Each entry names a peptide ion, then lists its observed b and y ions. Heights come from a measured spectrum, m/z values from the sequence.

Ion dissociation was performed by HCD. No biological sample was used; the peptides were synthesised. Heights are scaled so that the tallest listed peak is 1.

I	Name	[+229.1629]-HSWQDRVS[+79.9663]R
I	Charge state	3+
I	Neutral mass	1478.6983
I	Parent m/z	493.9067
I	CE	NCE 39
175.119; 1.000 y1 / 184.118; 0.130 b1(2+) / 227.634; 0.080 b2(2+) / 320.674; 0.230 b3(2+) /
367.229; 0.600 b1 / 384.703; 0.120 b4(2+) / 442.217; 0.080 b5(2+) / 454.261; 0.850 b2 /
520.267; 0.130 b6(2+) / 640.340; 0.170 b3 / 768.399; 0.030 b4 / 883.426; 0.180 b5

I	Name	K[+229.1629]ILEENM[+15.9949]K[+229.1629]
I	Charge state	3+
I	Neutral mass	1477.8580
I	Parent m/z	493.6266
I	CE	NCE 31
262.159; 0.079 y2(2+) / 292.720; 0.022 b3(2+) / 319.181; 0.079 y3(2+) / 357.242; 0.034 b4(2+) /
376.276; 0.517 y1 / 383.702; 0.011 y4(2+) / 421.763; 0.022 b5(2+) / 471.349; 1.000 b2 /
523.311; 0.191 y2 / 552.302; 0.022 b7(2+) / 584.433; 0.438 b3 / 637.354; 0.180 y3 /
713.476; 0.303 b4 / 766.397; 0.112 y4 / 842.518; 0.124 b5 / 895.439; 0.045 y5 /
956.561; 0.034 b6

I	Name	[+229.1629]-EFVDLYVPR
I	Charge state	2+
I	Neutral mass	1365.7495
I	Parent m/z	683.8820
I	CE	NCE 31
175.119; 0.130 y1 / 272.172; 0.190 y2 / 359.213; 0.200 b1 / 371.240; 0.030 y3 /
506.281; 0.120 b2 / 534.303; 0.060 y4 / 605.350; 0.090 b3 / 647.388; 0.990 y5 /
720.377; 1.000 b4 / 762.414; 0.120 y6 / 833.461; 0.360 b5 / 861.483; 0.120 y7 /
996.524; 0.460 b6 / 1008.551; 0.240 y8 / 1095.592; 0.320 b7 / 1192.645; 0.070 b8

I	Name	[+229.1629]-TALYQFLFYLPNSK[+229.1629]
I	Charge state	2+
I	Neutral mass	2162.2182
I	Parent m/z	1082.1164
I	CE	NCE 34
331.218; 0.120 b1 / 376.276; 0.110 y1 / 402.255; 0.250 b2 / 463.308; 0.100 y2 /
515.339; 0.340 b3 / 577.351; 0.030 y3 / 674.403; 1.000 y4 / 678.402; 0.220 b4 /
787.488; 0.210 y5 / 806.461; 0.210 b5 / 950.551; 0.140 y6 / 953.529; 0.160 b6 /
1066.613; 0.160 b7 / 1097.619; 0.110 y7 / 1210.703; 0.050 y8 / 1213.682; 0.110 b8 /
1357.772; 0.040 y9 / 1376.745; 0.070 b9 / 1485.830; 0.010 y10 / 1489.829; 0.040 b10

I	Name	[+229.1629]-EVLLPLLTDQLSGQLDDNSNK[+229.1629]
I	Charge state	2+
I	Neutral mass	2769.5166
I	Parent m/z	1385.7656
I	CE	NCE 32
359.213; 0.150 b1 / 376.276; 0.080 y1 / 458.281; 0.250 b2 / 490.319; 0.040 y2 /
571.365; 0.660 b3 / 577.351; 0.050 y3 / 684.449; 1.000 b4 / 691.394; 0.210 y4 /
781.502; 0.030 b5 / 806.421; 0.130 y5 / 894.586; 0.110 b6 / 921.448; 0.070 y6 /
1007.670; 0.070 b7 / 1034.532; 0.060 y7 / 1044.045; 0.030 y17(2+) / 1108.718; 0.030 b8 /
1162.590; 0.020 y8 / 1219.612; 0.060 y9 / 1223.745; 0.060 b9 / 1306.644; 0.080 y10 /
1351.803; 0.020 b10 / 1419.728; 0.030 y11 / 1464.887; 0.020 b11 / 1547.786; 0.020 y12 /
1763.861; 0.010 y14

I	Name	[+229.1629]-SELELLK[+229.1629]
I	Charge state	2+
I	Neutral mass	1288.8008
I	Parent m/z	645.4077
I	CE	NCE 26
317.202; 0.200 b1 / 376.276; 1.000 y1 / 446.245; 0.620 b2 / 489.360; 0.520 y2 /
559.329; 0.440 b3 / 602.444; 0.670 y3 / 688.371; 0.780 b4 / 731.486; 0.490 y4 /
801.456; 0.500 b5 / 844.570; 0.500 y5 / 914.540; 0.650 b6 / 973.613; 0.300 y6

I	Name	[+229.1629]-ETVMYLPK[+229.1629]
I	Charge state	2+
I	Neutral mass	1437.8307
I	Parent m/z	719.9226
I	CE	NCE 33
359.213; 0.250 b1 / 376.276; 0.090 y1 / 460.260; 0.190 b2 / 473.328; 1.000 y2 /
559.329; 0.190 b3 / 586.413; 0.130 y3 / 690.369; 0.190 b4 / 749.476; 0.080 y4 /
853.433; 0.170 b5 / 880.516; 0.080 y5 / 966.517; 0.170 b6 / 979.585; 0.030 y6 /
1080.632; 0.040 y7

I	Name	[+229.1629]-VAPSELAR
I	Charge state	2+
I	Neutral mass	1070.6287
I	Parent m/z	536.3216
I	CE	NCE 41
175.119; 1.000 y1 / 246.156; 0.100 y2 / 329.239; 0.600 b1 / 336.687; 0.010 y6(2+) /
359.240; 0.340 y3 / 400.276; 0.730 b2 / 488.283; 0.040 y4 / 497.328; 0.020 b3 /
575.315; 0.050 y5 / 584.361; 0.210 b4 / 672.367; 0.410 y6 / 713.403; 0.950 b5 /
743.405; 0.500 y7 / 826.487; 0.210 b6

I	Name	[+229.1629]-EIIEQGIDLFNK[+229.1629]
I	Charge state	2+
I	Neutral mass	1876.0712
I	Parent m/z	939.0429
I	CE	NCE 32
359.213; 0.909 b1 / 376.276; 0.455 y1 / 472.297; 1.000 b2 / 490.319; 0.455 y2 /
585.381; 0.818 b3 / 637.387; 0.455 y3 / 714.424; 0.818 b4 / 750.471; 1.000 y4 /
842.482; 0.545 b5 / 865.498; 0.545 y5 / 899.504; 0.364 b6 / 978.582; 0.182 y6 /
1012.588; 0.273 b7 / 1035.604; 0.636 y7 / 1127.615; 0.727 b8 / 1163.662; 0.364 y8 /
1240.699; 0.182 b9 / 1292.705; 0.455 y9 / 1387.767; 0.182 b10 / 1405.789; 0.364 y10 /
1501.810; 0.091 b11 / 1518.873; 0.182 y11

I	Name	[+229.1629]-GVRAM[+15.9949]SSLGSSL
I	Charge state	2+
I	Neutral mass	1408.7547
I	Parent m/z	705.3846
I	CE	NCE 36
132.102; 0.300 y1 / 219.134; 1.000 y2 / 287.192; 0.070 b1 / 306.166; 0.110 y3 /
363.187; 0.050 y4 / 386.260; 0.100 b2 / 424.237; 0.050 b6(2+) / 467.753; 0.140 b7(2+) /
476.271; 0.060 y5 / 524.295; 0.140 b8(2+) / 552.805; 0.260 b9(2+) / 563.304; 0.030 y6 /
596.321; 0.280 b10(2+) / 613.398; 0.030 b4 / 639.837; 0.240 b11(2+) / 934.498; 0.030 b7 /
1047.582; 0.040 b8 / 1104.603; 0.030 b9 / 1191.635; 0.300 b10

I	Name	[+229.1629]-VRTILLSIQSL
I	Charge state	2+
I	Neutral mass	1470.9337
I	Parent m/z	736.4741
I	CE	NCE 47
132.102; 0.809 y1 / 219.134; 0.471 y2 / 329.239; 0.412 b1 / 406.781; 1.000 b5(2+) /
463.323; 0.824 b6(2+) / 485.340; 0.309 b2 / 506.839; 0.897 b7(2+) / 563.381; 0.088 b8(2+) /
586.387; 0.206 b3 / 699.471; 0.382 b4 / 812.556; 0.735 b5 / 925.640; 0.427 b6 /
1012.672; 0.750 b7 / 1125.756; 0.074 b8